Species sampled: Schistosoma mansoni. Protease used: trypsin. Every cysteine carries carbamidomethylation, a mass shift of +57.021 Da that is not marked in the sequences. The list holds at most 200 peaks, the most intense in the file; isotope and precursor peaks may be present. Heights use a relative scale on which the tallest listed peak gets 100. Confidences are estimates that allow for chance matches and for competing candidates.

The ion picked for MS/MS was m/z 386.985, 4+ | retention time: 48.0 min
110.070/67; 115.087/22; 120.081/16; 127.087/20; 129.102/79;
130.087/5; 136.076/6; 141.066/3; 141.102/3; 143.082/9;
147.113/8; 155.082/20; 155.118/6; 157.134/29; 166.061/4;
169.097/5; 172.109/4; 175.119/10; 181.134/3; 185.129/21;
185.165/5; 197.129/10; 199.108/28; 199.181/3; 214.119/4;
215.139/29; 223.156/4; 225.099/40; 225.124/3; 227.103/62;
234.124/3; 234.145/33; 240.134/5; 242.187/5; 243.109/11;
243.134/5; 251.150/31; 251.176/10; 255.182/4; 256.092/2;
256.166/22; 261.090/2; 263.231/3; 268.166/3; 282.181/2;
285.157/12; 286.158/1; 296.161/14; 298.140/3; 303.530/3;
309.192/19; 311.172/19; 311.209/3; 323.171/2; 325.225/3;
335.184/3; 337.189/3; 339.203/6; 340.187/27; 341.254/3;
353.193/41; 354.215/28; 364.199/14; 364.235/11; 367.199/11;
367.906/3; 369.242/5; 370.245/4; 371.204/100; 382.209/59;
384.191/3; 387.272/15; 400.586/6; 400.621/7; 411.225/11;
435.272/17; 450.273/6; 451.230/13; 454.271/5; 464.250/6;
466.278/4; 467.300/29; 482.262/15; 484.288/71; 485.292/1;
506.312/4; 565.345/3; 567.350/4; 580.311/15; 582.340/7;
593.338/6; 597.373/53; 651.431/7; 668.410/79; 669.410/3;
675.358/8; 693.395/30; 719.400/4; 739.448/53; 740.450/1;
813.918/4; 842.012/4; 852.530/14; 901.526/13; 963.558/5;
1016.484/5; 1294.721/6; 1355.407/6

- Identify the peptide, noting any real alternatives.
  LKGPAPELAALIHSK (99%)

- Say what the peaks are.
  m/z 110.070: imm H
m/z 129.102: y1-H2O
m/z 130.087: y1-NH3
m/z 141.102: b3-H2O++
m/z 147.113: y1
m/z 234.145: y2
m/z 242.187: b2
m/z 256.166: int. LAA
m/z 282.181: b3-NH3
m/z 298.140: int. APE
m/z 323.171: int. GPAP
m/z 340.187: int. PEL
m/z 353.193: y3-H2O
m/z 354.215: int. KGPA
m/z 364.235: int. LIH
m/z 371.204: y3
m/z 411.225: int. APEL
m/z 435.272: int. ALIH
m/z 450.273: b5-NH3
m/z 466.278: y4-H2O
m/z 467.300: b5
m/z 482.262: int. PELAA
m/z 484.288: y4
m/z 485.292: y4 iso1
m/z 597.373: y5
m/z 668.410: y6
m/z 669.410: y6 iso1
m/z 693.395: b7
m/z 739.448: y7
m/z 740.450: y7 iso1
m/z 852.530: y8
m/z 963.558: y9-H2O

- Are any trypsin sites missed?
  The chain stayed uncut after K2, which makes 1.

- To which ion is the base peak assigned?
  The ion at m/z 371.204 is y3, corresponding to the last 3 residues (HSK), charge 1+.